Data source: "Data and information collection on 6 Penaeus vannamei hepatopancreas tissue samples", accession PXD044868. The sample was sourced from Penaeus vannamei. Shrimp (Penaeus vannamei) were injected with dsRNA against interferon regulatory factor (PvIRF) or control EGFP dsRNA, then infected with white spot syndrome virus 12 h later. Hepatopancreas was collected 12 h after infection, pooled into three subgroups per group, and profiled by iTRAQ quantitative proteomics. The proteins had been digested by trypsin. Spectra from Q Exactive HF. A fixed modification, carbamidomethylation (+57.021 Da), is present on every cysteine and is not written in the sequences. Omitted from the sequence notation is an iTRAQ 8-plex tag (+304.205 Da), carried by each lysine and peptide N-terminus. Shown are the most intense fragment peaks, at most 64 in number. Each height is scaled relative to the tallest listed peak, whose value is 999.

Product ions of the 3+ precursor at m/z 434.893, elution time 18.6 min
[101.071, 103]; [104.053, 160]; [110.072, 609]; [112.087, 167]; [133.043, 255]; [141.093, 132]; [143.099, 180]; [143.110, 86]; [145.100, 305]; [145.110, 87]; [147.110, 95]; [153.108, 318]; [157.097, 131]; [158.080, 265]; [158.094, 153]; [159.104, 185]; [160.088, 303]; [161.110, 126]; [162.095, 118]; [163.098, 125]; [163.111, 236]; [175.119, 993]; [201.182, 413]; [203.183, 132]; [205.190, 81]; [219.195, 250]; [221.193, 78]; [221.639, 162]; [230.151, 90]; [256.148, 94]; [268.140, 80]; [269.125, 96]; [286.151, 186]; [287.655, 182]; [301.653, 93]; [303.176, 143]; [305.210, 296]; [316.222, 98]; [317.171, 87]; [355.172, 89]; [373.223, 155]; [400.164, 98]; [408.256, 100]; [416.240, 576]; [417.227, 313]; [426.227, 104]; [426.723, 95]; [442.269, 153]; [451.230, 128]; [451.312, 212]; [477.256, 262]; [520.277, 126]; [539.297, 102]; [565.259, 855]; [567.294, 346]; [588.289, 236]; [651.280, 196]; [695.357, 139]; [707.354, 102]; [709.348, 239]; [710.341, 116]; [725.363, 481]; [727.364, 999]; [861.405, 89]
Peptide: HCIHFER
Match probability: 95%
Modified residues: only the fixed ones
Molecular formula: C50[13C]7H87N18[15N]O14S
Explained intensity: 26%
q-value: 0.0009
Source protein: Putative basement membrane-specific heparan sulfate proteoglycan core protein-like (C7M84_024879, A0A423TZT5)
Position in protein: 257-263
Protein's organism: Penaeus vannamei
Measured neutral mass: 1301.657 Da
Marked peaks:
- immonium H, 110.07
- immonium R-NH3, 112.09
- immonium C(cam), 133.04
- y1-NH3, 158.09
- y1, 175.12
- b1 2+, 221.64
- y2-H2O, 286.15
- b2 2+, 301.65
- whole tag, 305.21
- b4 2+, 426.72
- b1, 442.27
- y3, 451.23
- y4, 588.29
- y6, 861.41